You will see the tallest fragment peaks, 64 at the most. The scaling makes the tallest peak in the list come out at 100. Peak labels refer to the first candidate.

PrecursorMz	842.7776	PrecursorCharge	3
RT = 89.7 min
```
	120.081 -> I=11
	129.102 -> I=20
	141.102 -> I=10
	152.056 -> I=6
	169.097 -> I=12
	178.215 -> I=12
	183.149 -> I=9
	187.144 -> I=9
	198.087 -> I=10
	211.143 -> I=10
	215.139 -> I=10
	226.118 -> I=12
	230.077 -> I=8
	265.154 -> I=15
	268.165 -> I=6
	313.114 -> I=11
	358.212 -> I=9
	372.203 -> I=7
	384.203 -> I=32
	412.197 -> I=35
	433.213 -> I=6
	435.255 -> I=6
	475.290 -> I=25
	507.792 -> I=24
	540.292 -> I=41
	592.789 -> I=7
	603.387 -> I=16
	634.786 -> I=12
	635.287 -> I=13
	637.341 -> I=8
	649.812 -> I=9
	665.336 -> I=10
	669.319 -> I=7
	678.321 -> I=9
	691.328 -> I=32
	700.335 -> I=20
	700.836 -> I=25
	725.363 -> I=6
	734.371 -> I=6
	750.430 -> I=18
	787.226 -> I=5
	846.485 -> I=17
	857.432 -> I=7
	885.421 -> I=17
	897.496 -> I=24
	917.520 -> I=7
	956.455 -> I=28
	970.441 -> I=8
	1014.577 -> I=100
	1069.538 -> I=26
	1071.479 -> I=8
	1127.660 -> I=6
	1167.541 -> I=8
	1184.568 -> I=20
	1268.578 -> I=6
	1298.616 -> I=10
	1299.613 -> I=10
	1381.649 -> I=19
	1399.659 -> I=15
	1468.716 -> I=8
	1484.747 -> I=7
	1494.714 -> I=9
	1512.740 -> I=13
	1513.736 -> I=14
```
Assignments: 1014.577 is y9+; 540.292 is PAGWK internal; 412.197 is PAGW internal; 691.328 is b13-H2O++; 956.455 is b9+; 1069.538 is b10+; 475.290 is y4+; 700.836 is b13++ isotope; 507.792 is y9++; 1184.568 is b11+; 700.335 is b13++; 1381.649 is b13-H2O+; 885.421 is b8+; 846.485 is y7+; 603.387 is y5+; 1399.659 is b13+; 265.154 is y2+; 1513.736 is b14+ isotope; 1512.740 is b14+; 226.118 is PAG internal; 169.097 is PA internal; 120.081 is F immonium; 141.102 is PA-CO internal; 1299.613 is b12+ isotope; 215.139 is b2+; 665.336 is b6+; 1298.616 is b12+; 211.143 is LP internal; 649.812 is b12++; 183.149 is LP-CO internal; 187.144 is a2+; 358.212 is PLF internal; 1167.541 is b11-NH3+; 637.341 is a6+; 230.077 is DN internal; 1484.747 is a14+; 592.789 is b11++; 917.520 is y8+; 372.203 is GWK internal; 1127.660 is y10+; 268.165 is b3-H2O+
Best match: ITAQNHGYALDNTLPAGWKPLFV
Assignment confidence: 99%
PTMs: none | Monoisotopic mass: 2525.3067 Da | Precursor error: +1.7 ppm | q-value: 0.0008 | Protein's organism: Homo sapiens | Measured neutral mass: 2525.311 Da | Order taken from the database: I1-T2, A3-H6, G7-Y8, G17-W18, P20-L21, F22-V23

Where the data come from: The sample was sourced from Homo sapiens. The sample: extract: HLA-I bound peptides (immunoprecipitation). Protease: none. Tandem mass spectra were obtained on Orbitrap Fusion Lumos by means of HCD fragmentation.